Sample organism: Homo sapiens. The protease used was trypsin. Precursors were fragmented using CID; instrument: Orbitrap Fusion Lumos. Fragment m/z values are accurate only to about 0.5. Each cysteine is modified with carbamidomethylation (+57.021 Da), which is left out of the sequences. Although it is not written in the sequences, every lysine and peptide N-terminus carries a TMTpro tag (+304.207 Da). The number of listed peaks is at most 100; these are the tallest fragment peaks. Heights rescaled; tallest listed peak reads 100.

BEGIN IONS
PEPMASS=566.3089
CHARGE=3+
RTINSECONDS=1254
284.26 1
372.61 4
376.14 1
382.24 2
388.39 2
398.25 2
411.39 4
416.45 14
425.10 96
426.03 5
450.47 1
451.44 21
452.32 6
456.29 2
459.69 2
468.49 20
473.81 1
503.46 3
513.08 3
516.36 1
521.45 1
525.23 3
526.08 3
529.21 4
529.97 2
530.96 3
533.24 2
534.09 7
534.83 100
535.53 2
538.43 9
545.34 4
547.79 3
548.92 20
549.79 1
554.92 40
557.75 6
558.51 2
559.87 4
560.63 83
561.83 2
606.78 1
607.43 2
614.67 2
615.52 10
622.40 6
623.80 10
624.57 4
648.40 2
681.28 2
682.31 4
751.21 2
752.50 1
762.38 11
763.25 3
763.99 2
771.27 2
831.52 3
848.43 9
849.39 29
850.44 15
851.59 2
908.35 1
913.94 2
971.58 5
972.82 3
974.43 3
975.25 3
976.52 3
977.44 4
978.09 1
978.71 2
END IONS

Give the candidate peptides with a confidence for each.
ANASNSPEGNK
Reliability: near certain, 99%

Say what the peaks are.
416.45	b6-H2O^2 or y5-NH3^2
425.10	b6^2 or y5^2
451.44	y1
452.32	y1 isotope
468.49	y6^2
525.23	y7^2
538.43	b8^2
560.63	precursor-H2O^3
622.40	y3
623.80	b10^2
762.38	b5
763.25	b5 isotope
848.43	y5
849.39	b6
850.44	b6 isotope

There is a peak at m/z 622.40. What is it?
The ion observed at m/z 622.40 is y3. It represents the last 3 residues (GNK), charge 1+.

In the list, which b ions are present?
b5, b6, b8 and b10.

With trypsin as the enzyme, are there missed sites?
No missed sites.